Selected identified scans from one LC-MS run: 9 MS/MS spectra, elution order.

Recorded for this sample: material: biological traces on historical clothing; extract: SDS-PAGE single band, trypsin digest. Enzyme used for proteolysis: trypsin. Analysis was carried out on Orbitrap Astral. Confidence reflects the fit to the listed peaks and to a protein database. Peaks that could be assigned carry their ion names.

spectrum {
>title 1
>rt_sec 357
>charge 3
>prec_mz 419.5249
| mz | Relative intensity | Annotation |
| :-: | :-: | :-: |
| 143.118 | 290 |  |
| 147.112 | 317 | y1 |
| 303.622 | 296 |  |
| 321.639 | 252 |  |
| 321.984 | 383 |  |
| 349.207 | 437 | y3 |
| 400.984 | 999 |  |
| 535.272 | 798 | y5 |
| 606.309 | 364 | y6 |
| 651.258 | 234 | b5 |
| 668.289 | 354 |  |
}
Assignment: M[Oxidation]KTC[Carbamidomethyl]NADATTK - 0.90
Error: -0.6 ppm | Stretches of unproven order: M1-N5, D7-A8

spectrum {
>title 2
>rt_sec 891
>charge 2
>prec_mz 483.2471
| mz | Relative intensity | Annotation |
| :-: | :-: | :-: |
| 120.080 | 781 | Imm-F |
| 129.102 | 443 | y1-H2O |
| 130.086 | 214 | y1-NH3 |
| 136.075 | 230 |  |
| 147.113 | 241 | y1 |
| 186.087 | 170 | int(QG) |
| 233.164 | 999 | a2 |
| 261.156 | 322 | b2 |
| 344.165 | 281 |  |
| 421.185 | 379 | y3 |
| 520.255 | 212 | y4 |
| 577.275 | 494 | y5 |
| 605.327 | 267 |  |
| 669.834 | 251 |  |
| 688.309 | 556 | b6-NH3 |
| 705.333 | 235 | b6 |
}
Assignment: FIQGVC[Carbamidomethyl]NK - 0.99
Error: -0.4 ppm | Stretches of unproven order: F1-I2

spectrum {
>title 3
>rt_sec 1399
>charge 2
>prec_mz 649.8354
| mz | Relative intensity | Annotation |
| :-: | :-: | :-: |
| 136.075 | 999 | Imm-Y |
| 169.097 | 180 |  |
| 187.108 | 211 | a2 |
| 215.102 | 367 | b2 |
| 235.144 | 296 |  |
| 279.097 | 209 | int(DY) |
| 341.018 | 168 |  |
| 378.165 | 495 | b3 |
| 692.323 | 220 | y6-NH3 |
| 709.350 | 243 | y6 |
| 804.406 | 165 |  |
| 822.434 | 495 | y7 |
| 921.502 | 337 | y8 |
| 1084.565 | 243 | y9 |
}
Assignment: VDYVIQEGTFK - 0.90
Error: +0.6 ppm | Stretches of unproven order: V1-D2, Q6-K11

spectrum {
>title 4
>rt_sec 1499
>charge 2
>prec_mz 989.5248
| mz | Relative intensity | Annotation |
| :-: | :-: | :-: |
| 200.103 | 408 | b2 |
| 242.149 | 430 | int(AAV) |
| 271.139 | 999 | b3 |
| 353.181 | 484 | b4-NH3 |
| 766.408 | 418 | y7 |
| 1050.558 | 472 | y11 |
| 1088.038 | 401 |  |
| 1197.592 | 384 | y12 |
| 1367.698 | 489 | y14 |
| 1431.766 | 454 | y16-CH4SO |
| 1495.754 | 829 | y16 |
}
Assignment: QAAVLGAGIM[Oxidation]GGGIAYQSAVK - 0.90
Error: -0.2 ppm | Stretches of unproven order: Q1-A2, V4-L5, G6-A7, G8-I9, G11-I14, A15-K21

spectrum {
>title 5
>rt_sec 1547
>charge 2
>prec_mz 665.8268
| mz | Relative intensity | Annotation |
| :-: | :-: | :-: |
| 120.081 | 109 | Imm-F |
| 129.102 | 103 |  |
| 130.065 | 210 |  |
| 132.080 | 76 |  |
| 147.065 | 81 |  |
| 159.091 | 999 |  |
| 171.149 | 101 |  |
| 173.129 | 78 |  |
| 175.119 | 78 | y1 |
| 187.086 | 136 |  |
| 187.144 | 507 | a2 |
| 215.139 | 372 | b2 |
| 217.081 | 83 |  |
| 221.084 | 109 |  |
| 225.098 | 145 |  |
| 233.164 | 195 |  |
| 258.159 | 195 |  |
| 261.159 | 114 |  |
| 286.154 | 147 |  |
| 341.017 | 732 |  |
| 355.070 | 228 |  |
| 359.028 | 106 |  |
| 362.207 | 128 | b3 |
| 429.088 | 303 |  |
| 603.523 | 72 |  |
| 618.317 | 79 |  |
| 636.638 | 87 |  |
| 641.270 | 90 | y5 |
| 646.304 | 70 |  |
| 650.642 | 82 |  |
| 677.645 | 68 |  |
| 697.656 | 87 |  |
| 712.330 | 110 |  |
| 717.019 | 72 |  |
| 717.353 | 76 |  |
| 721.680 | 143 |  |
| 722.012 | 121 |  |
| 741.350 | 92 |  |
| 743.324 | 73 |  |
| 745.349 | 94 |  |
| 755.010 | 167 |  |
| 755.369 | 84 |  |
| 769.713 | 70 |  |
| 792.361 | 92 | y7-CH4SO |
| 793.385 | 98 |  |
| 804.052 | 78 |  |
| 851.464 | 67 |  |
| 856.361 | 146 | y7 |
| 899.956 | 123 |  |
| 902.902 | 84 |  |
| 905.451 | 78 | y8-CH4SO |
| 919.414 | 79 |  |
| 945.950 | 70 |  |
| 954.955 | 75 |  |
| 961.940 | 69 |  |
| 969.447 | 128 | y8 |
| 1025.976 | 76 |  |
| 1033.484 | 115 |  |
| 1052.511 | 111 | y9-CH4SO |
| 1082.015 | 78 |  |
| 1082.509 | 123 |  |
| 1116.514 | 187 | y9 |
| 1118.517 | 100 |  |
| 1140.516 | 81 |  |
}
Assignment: TIFINTGFM[Oxidation]DR - 0.99
Error: +0.2 ppm | Stretches of unproven order: T1-I2, N5-T6, G7-D10

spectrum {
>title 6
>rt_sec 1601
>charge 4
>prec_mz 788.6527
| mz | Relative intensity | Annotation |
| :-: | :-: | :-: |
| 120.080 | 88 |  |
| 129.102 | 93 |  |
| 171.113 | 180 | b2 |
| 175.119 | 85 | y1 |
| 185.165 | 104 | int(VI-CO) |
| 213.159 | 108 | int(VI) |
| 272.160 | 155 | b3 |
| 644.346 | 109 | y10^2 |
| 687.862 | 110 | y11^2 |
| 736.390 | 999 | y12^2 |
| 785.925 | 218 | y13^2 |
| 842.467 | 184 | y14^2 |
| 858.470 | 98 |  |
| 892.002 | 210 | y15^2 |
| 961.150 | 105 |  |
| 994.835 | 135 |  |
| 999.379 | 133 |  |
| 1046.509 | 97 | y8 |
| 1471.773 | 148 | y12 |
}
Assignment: VATPGNWQDGDEVVIVPSLKDEEEIKQR - 0.90
Error: -0.5 ppm | Stretches of unproven order: V1-A2, P4-V13, L19-K20, D21-Q27

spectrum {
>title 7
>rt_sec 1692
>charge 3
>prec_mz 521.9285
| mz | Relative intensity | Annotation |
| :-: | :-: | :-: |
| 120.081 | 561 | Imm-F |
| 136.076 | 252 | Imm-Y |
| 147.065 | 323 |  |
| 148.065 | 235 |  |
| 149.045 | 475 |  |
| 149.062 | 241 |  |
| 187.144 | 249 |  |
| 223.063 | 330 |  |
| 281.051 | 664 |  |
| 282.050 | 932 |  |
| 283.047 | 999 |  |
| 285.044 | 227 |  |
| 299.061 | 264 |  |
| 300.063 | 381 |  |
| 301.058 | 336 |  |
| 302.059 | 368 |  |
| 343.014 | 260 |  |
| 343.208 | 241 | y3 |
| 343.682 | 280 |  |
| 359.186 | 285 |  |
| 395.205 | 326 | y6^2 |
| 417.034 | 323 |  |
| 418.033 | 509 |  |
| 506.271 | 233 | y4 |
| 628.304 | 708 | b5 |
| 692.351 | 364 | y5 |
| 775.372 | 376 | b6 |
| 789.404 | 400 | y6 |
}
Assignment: RQDLDFPWYPAR - 0.90
Error: +0.4 ppm | Stretches of unproven order: R1-D5, P10-R12

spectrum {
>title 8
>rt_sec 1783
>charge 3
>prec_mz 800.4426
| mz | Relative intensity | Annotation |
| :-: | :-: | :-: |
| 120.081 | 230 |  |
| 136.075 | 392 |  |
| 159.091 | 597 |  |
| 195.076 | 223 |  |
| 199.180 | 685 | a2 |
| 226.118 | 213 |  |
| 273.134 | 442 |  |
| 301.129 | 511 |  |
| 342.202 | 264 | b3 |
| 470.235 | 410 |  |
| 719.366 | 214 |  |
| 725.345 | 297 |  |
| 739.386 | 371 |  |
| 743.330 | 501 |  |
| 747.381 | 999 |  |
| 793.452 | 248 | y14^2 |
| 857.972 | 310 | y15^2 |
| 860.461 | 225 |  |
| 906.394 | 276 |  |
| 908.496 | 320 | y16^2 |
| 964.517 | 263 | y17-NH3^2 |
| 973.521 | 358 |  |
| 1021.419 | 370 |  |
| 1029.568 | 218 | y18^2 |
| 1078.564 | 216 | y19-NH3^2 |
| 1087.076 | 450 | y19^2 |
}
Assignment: LIDLETETGLTVAEIKDINRR - 0.90
Error: -0.3 ppm | Stretches of unproven order: L4-E5, T8-R21
Probably co-isolated: HYYIGIIETTWDYASDHGEK/3 at m/z 800.04, with 301.129 b2, 470.235 y4, 743.330 y7, 747.381 b6, 860.461 b7, 906.394 y8, 1021.419 y9

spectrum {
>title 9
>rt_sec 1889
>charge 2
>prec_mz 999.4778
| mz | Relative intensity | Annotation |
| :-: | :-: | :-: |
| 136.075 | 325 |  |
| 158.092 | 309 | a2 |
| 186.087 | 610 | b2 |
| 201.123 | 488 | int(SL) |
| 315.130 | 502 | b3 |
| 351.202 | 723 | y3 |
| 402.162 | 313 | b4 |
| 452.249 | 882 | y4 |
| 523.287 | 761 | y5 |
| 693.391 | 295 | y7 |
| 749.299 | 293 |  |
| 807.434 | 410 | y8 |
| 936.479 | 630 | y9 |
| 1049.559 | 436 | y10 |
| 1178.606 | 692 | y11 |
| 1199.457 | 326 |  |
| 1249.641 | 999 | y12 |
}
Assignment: NAESM[Oxidation]SLAEIENGIATFGK - 0.99
Error: -0.1 ppm | Stretches of unproven order: N1-A2, M5-L7, G13-I14, F17-K19